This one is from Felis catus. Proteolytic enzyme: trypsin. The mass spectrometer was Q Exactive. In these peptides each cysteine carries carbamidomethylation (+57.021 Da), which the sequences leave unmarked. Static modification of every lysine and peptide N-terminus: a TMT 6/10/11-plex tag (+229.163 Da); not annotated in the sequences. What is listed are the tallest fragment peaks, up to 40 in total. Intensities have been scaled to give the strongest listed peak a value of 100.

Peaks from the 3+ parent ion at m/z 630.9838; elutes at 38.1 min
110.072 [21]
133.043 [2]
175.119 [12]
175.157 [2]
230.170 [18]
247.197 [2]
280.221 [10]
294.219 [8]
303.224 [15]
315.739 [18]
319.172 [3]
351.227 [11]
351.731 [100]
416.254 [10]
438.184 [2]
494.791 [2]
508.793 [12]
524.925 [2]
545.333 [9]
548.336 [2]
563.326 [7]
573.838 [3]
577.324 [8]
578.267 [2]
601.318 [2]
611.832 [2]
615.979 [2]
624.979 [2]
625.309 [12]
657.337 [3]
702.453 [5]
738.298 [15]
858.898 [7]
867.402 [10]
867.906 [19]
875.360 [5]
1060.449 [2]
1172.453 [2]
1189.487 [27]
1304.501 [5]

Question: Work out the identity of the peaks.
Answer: 110.072: imm H, 133.043: imm C(cam), 175.119: y1, 230.170: cleaved tag, 294.219: b1^2, 319.172: y3, 351.731: b2^2, 416.254: b3^2, 438.184: y7^2, 508.793: b5^2, 577.324: b6^2, 578.267: y5, 624.979: p-H2O^3, 625.309: p-NH3^3, 657.337: b7^2, 702.453: b2, 738.298: y6, 875.360: y7, 1060.449: y9, 1172.453: y10-NH3, 1189.487: y10, 1304.501: y11

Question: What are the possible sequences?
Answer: KN[Deamidated]EANHCVCGSR
Chance of being right: 0.99